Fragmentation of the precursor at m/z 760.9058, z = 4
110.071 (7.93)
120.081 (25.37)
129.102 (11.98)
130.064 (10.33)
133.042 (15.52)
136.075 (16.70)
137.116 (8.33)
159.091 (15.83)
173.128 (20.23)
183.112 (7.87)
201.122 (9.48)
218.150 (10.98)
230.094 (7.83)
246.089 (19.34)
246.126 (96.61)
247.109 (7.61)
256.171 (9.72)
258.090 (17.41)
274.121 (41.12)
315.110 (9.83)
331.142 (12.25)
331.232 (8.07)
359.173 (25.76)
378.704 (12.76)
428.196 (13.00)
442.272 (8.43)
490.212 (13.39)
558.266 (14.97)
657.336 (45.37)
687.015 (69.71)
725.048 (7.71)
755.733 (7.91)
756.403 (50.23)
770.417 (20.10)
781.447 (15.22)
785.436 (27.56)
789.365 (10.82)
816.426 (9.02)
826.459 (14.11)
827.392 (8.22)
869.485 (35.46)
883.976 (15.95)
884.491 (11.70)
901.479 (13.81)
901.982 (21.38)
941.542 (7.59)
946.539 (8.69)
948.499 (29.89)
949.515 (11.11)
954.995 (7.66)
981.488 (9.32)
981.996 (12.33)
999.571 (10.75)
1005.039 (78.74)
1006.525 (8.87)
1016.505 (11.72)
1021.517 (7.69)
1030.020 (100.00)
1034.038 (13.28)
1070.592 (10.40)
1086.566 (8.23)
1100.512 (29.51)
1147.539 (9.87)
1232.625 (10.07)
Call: VAC[+57.0215]VQVVIIPC[+57.0215]GITNALSEEDKEALIAK
Assignment confidence: strong, 90%
Alternatives: none close
Mods: carbamidomethylation on C3 and carbamidomethylation on C11; Precursor mass error: -1.4 ppm; Share of listed intensity explained: 40%; Bonds covered: 12 of 27; Neutral mass: 3039.594 Da; Stretches of unproven order: V1-C3, V4-Q5, G12-I13, T14-L17, S18-L25, A27-K28
Interpreted peaks: 129.10 (y1-H2O), 133.04 (imm C(cam)), 201.12 (y2-NH3), 218.15 (y2), 315.11 (int. PC[+57.0215]G), 331.14 (b3), 331.23 (y3), 428.20 (int. IPC[+57.0215]G), 558.27 (b5), 657.34 (b6), 687.02 (y19^3), 756.40 (b7), 816.43 (y15^2), 869.49 (b8), 901.48 (y17^2), 901.98 (y17^2+i), 981.49 (y18^2), 982.00 (y18^2+i), 1021.52 (y19-NH3^2), 1030.02 (y19^2), 1086.57 (y20^2), 1232.63 (y11)

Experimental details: Species: Homo sapiens. The digestion used trypsin. Fragmented by HCD.